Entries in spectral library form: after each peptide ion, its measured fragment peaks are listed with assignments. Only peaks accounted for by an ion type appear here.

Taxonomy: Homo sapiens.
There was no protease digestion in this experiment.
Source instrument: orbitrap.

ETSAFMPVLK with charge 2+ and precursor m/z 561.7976
• m/z = 84.044; rel = 73; ion = immonium E-H2O
• m/z = 84.081; rel = 106; ion = immonium K-NH3
• m/z = 86.097; rel = 522; ion = immonium L/I
• m/z = 102.056; rel = 138; ion = a1
• m/z = 120.081; rel = 394; ion = immonium F
• m/z = 129.103; rel = 135; ion = y1-H2O
• m/z = 147.113; rel = 146; ion = y1
• m/z = 169.133; rel = 81; ion = int(PV-CO)
• m/z = 197.129; rel = 170; ion = int(PV)
• m/z = 203.103; rel = 201; ion = a2
• m/z = 213.087; rel = 193; ion = b2-H2O
• m/z = 231.097; rel = 85; ion = b2
• m/z = 260.197; rel = 250; ion = y2
• m/z = 300.119; rel = 171; ion = b3-H2O
• m/z = 306.144; rel = 81; ion = int(SAF)
• m/z = 310.212; rel = 135; ion = int(PVL)
• m/z = 371.155; rel = 230; ion = b4-H2O
• m/z = 456.318; rel = 1000; ion = y4
• m/z = 587.359; rel = 562; ion = y5
• m/z = 734.427; rel = 772; ion = y6
• m/z = 805.459; rel = 208; ion = y7
• m/z = 892.498; rel = 381; ion = y8
Match probability: 99%